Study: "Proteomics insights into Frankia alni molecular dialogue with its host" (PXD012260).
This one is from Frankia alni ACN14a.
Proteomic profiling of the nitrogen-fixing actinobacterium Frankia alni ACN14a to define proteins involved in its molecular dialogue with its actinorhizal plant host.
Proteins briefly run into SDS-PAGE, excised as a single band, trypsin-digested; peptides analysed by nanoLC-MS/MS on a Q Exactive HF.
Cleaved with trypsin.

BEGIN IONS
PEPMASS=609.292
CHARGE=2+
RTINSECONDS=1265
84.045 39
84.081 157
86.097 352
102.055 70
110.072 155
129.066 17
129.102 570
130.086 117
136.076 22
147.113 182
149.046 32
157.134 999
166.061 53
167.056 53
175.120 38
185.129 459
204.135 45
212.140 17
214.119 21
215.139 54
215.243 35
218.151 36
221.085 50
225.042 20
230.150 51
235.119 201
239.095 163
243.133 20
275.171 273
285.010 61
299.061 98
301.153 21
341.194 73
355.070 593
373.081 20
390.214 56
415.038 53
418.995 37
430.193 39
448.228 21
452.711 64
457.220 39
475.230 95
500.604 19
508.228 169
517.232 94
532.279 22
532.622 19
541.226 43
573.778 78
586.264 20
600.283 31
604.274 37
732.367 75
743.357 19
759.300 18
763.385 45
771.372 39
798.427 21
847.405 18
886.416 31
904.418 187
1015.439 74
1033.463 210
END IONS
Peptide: ALEWWGDQGR [0.90]
Monoisotopic mass: 1216.5625 Da; Bonds covered: 5 of 9; Precursor neutral mass: 1216.569 Da
Annotated peaks: 175.120 = y1, 475.230 = y4, 904.418 = y7, 452.711 = y7++, 1033.463 = y8, 517.232 = y8++, 573.778 = y9++, 185.129 = b2, 743.357 = b6, 457.220 = y4-H2O, 886.416 = y7-H2O, 1015.439 = y8-H2O, 508.228 = y8-H2O++, 157.134 = a2, 600.283 = p-H2O++, 430.193 = int. WWG, 84.045 = imm(E-H2O), 86.097 = imm(L/I), 102.055 = imm(E)